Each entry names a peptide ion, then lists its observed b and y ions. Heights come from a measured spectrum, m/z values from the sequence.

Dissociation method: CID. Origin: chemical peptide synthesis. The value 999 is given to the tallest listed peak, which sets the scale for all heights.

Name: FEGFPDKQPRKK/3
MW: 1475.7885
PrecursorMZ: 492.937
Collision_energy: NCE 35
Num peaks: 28
147.1128 11 y1
216.1581 1 y3 2+
264.6844 5 y4 2+
275.2078 4 y2
277.1183 225 b2
328.7137 6 y5 2+
334.1397 45 b3
392.7612 210 y6 2+
411.1951 2 b7 2+
431.3089 3 y3
450.2747 19 y7 2+
475.2243 51 b8 2+
481.2082 214 b4
498.8011 75 y8 2+
528.3616 92 y4
572.3353 52 y9 2+
578.2609 2 b5
600.8460 999 y10 2+
601.8013 693 b10 2+
656.4202 109 y5
665.3673 299 y11 2+
665.8488 299 b11 2+
693.2878 51 b6
784.5152 14 y6
821.3828 5 b7
899.5421 3 y7
949.4414 1 b8
996.5949 1 y8

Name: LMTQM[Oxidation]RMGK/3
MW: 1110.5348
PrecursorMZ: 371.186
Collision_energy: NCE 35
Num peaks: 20
147.1128 11 y1
204.1343 5 y2
245.1318 101 b2
246.1416 17 y4 2+
319.6593 25 y5 2+
335.1747 117 y3
346.1795 22 b3
383.6886 23 y6 2+
389.1909 11 b6 2+
434.2124 999 y7 2+
454.7112 8 b7 2+
474.2381 27 b4
483.2219 81 b8 2+
491.2759 183 y4
499.7326 329 y8 2+
621.2735 2 b5
638.3113 5 y5
766.3698 1 y6
777.3746 1 b6
867.4175 1 y7

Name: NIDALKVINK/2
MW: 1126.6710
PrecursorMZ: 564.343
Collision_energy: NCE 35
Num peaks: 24
228.1343 210 b2
261.1557 139 y2
301.2052 16 y5 2+
328.1923 13 b6 2+
343.1612 102 b3
357.7473 17 y6 2+
374.2398 115 y3
393.2658 40 y7 2+
414.1983 152 b4
434.2686 1 b8 2+
450.7793 518 y8 2+
473.3082 252 y4
491.2900 20 b9 2+
507.3213 245 y9 2+
527.2824 147 b5
601.4032 243 y5
655.3774 22 b6
714.4872 212 y6
754.4457 132 b7
785.5244 261 y7
867.5298 163 b8
900.5513 999 y8
981.5728 90 b9
1013.6354 3 y9

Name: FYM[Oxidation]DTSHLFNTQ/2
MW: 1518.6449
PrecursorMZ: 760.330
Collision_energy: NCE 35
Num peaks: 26
248.1241 181 y2
311.1390 59 b2
362.1670 200 y3
380.1928 5 y6 2+
449.6736 5 b7 2+
458.1744 234 b3
474.2327 21 y8 2+
509.2354 183 y4
573.2014 146 b4
579.7499 49 b9 2+
605.2639 161 y10 2+
622.3195 114 y5
636.7713 208 b10 2+
674.2490 100 b5
686.7955 96 y11 2+
687.2952 517 b11 2+
846.4105 85 y7
898.3400 165 b7
947.4581 146 y8
1011.4241 401 b8
1062.4851 171 y9
1158.4924 999 b9
1209.5205 265 y10
1272.5354 574 b10
1372.5837 19 y11
1373.5830 383 b11

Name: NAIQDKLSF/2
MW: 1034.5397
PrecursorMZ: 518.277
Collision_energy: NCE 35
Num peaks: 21
166.0863 298 y1
186.0873 159 b2
253.1183 427 y2
299.1714 688 b3
335.6796 4 b6 2+
366.2024 43 y3
369.1951 3 y6 2+
392.2216 21 b7 2+
425.7371 274 y7 2+
427.2299 190 b4
435.7376 350 b8 2+
461.2556 42 y8 2+
494.2973 63 y4
542.2569 37 b5
609.3243 252 y5
670.3519 76 b6
737.3828 999 y6
783.4359 663 b7
850.4669 528 y7
870.4680 793 b8
921.5040 5 y8

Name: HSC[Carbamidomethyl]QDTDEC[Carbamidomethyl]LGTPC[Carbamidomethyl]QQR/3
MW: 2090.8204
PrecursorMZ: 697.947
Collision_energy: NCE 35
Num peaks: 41
225.0982 11 b2
257.0974 4 b4 2+
296.1370 7 y4 2+
303.1775 35 y2
344.6634 294 y5 2+
385.1289 9 b3
395.1872 46 y6 2+
422.6481 32 b7 2+
423.6980 52 y7 2+
431.2361 83 y3
480.2400 31 y8 2+
487.1694 124 b8 2+
513.1874 43 b4
560.2553 60 y9 2+
567.1848 94 b9 2+
591.2668 125 y4
623.7268 263 b10 2+
624.7766 70 y10 2+
628.2144 64 b5
652.2375 214 b11 2+
682.2901 24 y11 2+
688.3195 999 y5
729.2621 45 b6
751.2877 17 b13 2+
789.3672 55 y6
790.3274 37 y13 2+
831.3031 27 b14 2+
844.2890 32 b7
846.3887 245 y7
854.3567 13 y14 2+
895.3323 24 b15 2+
934.3720 3 y15 2+
959.3616 90 b16 2+
959.4727 90 y8
973.3316 82 b8
1119.5034 10 y9
1133.3623 90 b9
1246.4463 138 b10
1248.5460 33 y10
1303.4678 34 b11
1404.5155 77 b12

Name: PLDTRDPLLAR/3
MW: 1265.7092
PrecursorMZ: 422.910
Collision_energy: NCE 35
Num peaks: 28
175.1190 20 y1
180.1237 1 y3 2+
211.1441 128 b2
236.6657 1 y4 2+
246.1561 27 y2
285.1921 76 y5 2+
292.1635 22 b5 2+
326.1711 324 b3
342.7056 3 y6 2+
349.6770 578 b6 2+
359.2401 122 y3
398.2034 16 b7 2+
427.2187 1 b4
454.7455 38 b8 2+
471.2800 948 y8 2+
472.3242 567 y4
511.2875 17 b9 2+
528.7935 999 y9 2+
546.8060 2 b10 2+
569.3770 500 y5
583.3198 12 b5
585.3355 464 y10 2+
684.4039 16 y6
698.3468 44 b6
795.3995 4 b7
840.5050 1 y7
908.4836 5 b8
1021.5677 1 b9